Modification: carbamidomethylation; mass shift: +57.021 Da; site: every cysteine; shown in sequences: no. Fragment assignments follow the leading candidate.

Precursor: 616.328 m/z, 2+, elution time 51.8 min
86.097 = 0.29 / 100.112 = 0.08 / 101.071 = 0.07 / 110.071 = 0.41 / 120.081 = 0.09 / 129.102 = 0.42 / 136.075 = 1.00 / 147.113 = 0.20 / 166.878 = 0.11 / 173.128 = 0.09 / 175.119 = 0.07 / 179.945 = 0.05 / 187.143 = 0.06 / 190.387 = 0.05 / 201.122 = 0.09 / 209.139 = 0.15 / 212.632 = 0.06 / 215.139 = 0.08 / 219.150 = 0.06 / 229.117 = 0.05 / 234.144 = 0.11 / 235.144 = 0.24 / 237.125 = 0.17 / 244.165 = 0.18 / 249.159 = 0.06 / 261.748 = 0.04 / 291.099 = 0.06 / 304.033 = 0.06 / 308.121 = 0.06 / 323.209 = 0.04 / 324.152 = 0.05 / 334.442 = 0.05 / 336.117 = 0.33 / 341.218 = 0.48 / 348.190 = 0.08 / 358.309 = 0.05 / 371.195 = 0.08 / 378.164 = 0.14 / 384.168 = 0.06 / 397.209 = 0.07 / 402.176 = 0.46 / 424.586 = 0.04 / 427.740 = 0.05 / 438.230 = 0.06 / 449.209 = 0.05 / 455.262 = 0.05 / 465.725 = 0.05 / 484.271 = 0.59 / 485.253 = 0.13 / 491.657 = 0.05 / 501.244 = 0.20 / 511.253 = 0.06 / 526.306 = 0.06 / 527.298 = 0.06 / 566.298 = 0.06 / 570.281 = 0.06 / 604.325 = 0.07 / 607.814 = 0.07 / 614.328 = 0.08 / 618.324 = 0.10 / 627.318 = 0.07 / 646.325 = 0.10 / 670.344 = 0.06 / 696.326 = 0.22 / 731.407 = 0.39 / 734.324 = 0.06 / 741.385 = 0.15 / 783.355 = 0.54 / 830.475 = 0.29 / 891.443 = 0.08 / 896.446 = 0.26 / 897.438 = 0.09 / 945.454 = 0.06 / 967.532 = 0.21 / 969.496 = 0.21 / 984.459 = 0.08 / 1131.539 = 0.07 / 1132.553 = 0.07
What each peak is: {"y1 +K": 147.113, "y2 +P": 244.165, "y3 +P": 341.218, "y4 +N": 455.262, "y5 +Y": 618.324, "y6 +I": 731.407, "y7 +V": 830.475, "y8 +H": 967.532, "y8++": 484.271, "b3 +TYH": 402.176, "b4 +V": 501.244, "b5 +I": 614.328, "y1-H2O": 129.102, "y3-H2O": 323.209, "y4-NH3": 438.230, "b3-H2O": 384.168, "a2": 237.125, "precursor-NH3++": 607.814, "imm L/I": 86.097, "imm H": 110.071, "imm Y": 136.075}
ID: TYHVIYNPPK, confident, 99%
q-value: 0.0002 | Protein: Adenylate kinase (adk, A0A9E4U0F0) | Measured neutral mass: 1230.641 Da | Order not shown by the fragments: T1-Y2

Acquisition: Metaproteomic study of gill tissue from the lucinid clam Loripes orbiculatus collected in intertidal seagrass meadows at two sites, characterising the sulfur-oxidizing symbiont and a novel intracellular Shewanella symbiont. Twenty specimens (10 per site) were analysed. Sample details: organism: Loripes orbiculatus with symbionts (Candidatus Thiodiazotropha taylori, Shewanella sp.); material: gill tissue; setting: intertidal seagrass sediment. Protease used: trypsin. The measurements used Q Exactive HF as the mass spectrometer and HCD for fragmentation.